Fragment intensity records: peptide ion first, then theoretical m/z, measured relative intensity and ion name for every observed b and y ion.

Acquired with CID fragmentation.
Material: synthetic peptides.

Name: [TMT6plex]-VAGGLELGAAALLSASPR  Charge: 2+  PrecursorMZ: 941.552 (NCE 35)
  756.445 / 100 (b6)
  1553.865 / 84 (y17)
  1013.574 / 82 (y11)
  1126.658 / 72 (y12)
  1482.828 / 50 (y16)
  869.529 / 47 (b7)
  1255.700 / 43 (y13)
  627.403 / 35 (b5)
  514.319 / 33 (b4)
  329.239 / 28 (b1)
  926.551 / 28 (b8)
  1139.662 / 28 (b11)
  885.515 / 27 (y9)
  997.588 / 27 (b9)
  1068.625 / 25 (b10)
  1252.746 / 24 (b12)
  400.276 / 21 (b2)
  814.478 / 21 (y8)
  1425.806 / 19 (y15)
  1365.830 / 18 (b13)
  956.552 / 17 (y10)
  457.297 / 15 (b3)
  630.357 / 15 (y6)
  517.273 / 13 (y5)
  743.441 / 13 (y7)
  1368.785 / 12 (y14)
  628.354 / 7 (y13 2+)
  1452.862 / 6 (b14)
  1610.932 / 6 (b16)
  359.204 / 4 (y3)
  430.241 / 4 (y4)
  1523.899 / 4 (b15)
  1707.984 / 4 (b17)
  272.172 / 2 (y2)
  713.407 / 2 (y15 2+)
  741.917 / 1 (y16 2+)
  777.436 / 1 (y17 2+)

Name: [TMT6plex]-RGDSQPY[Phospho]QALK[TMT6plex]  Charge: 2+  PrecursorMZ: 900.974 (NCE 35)
  1028.538 / 100 (y6)
  558.320 / 99 (b3)
  1243.629 / 95 (y8)
  773.410 / 88 (b5)
  870.463 / 41 (b6)
  376.276 / 32 (y1)
  386.271 / 21 (b1)
  1425.672 / 19 (b10)
  560.397 / 14 (y3)
  1415.677 / 11 (y10)
  645.352 / 10 (b4)
  489.360 / 8 (y2)
  688.456 / 8 (y4)
  1312.589 / 7 (b9)
  557.250 / 6 (b7 2+)
  1241.551 / 6 (b8)
  713.340 / 5 (b10 2+)
  1358.656 / 5 (y9)
  443.293 / 4 (b2)
  622.318 / 4 (y8 2+)
  1113.493 / 4 (b7)
  387.209 / 3 (b5 2+)
  656.798 / 3 (b9 2+)
  931.485 / 3 (y5)
  514.773 / 2 (y6 2+)
  679.831 / 2 (y9 2+)
  708.342 / 2 (y10 2+)
  621.279 / 1 (b8 2+)

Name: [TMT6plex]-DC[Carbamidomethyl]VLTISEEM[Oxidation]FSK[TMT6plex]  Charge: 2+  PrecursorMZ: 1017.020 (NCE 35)
  931.512 / 100 (b6)
  1102.529 / 91 (y7)
  717.380 / 85 (b4)
  818.428 / 75 (b5)
  345.197 / 63 (b1)
  604.296 / 60 (b3)
  844.925 / 49 (y12 2+)
  376.276 / 46 (y1)
  1276.629 / 45 (b9)
  1316.661 / 42 (y9)
  505.228 / 39 (b2)
  757.412 / 36 (y4)
  1429.745 / 36 (y10)
  1147.587 / 33 (b8)
  1215.613 / 32 (y8)
  886.454 / 27 (y5)
  610.376 / 22 (y3)
  1688.844 / 21 (y12)
  463.308 / 20 (y2)
  1657.765 / 16 (b12)
  1528.813 / 10 (y11)
  1018.544 / 8 (b7)
  1423.665 / 8 (b10)
  1570.733 / 8 (b11)
  658.834 / 7 (y9 2+)
  715.376 / 5 (y10 2+)
  764.910 / 4 (y11 2+)
  551.768 / 2 (y7 2+)
  608.310 / 2 (y8 2+)

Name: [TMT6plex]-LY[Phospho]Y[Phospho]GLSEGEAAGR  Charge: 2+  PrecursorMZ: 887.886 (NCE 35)
  829.314 / 100 (b3)
  560.279 / 52 (y6)
  999.419 / 43 (b5)
  776.353 / 34 (y8)
  1401.558 / 27 (b9)
  374.215 / 24 (y4)
  473.733 / 22 (y10 2+)
  1215.494 / 21 (b7)
  689.321 / 20 (y7)
  946.459 / 17 (y10)
  586.284 / 14 (b2)
  1600.653 / 14 (b12)
  343.254 / 13 (b1)
  1432.518 / 13 (y12)
  1472.595 / 13 (b10)
  1543.632 / 13 (b11)
  503.257 / 9 (y5)
  716.763 / 8 (y12 2+)
  1272.515 / 8 (b8)
  303.178 / 7 (y3)
  1086.451 / 7 (b6)
  445.222 / 6 (y9 2+)
  1189.489 / 6 (y11)
  345.164 / 5 (y7 2+)
  595.248 / 5 (y11 2+)
  889.437 / 2 (y9)
  388.680 / 1 (y8 2+)

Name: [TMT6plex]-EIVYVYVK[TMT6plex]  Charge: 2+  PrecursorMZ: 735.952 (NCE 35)
  571.365 / 100 (b3)
  376.276 / 97 (y1)
  900.539 / 89 (y5)
  638.407 / 81 (y3)
  472.297 / 71 (b2)
  833.497 / 62 (b5)
  999.608 / 59 (y6)
  359.213 / 58 (b1)
  1095.629 / 43 (b7)
  475.344 / 32 (y2)
  996.560 / 30 (b6)
  1112.692 / 30 (y7)
  556.849 / 2 (y7 2+)
  737.476 / 1 (y4)

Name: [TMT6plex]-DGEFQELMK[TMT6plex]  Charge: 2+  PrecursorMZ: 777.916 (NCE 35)
  376.276 / 100 (y1)
  531.261 / 94 (b3)
  1210.634 / 87 (y8)
  935.431 / 80 (b6)
  620.400 / 79 (y3)
  1024.570 / 67 (y6)
  749.443 / 62 (y4)
  345.197 / 58 (b1)
  507.316 / 56 (y2)
  1048.515 / 54 (b7)
  1179.555 / 53 (b8)
  806.388 / 38 (b5)
  678.330 / 37 (b4)
  877.501 / 30 (y5)
  402.219 / 14 (b2)
  1153.612 / 7 (y7)
  512.789 / 4 (y6 2+)
  375.225 / 3 (y4 2+)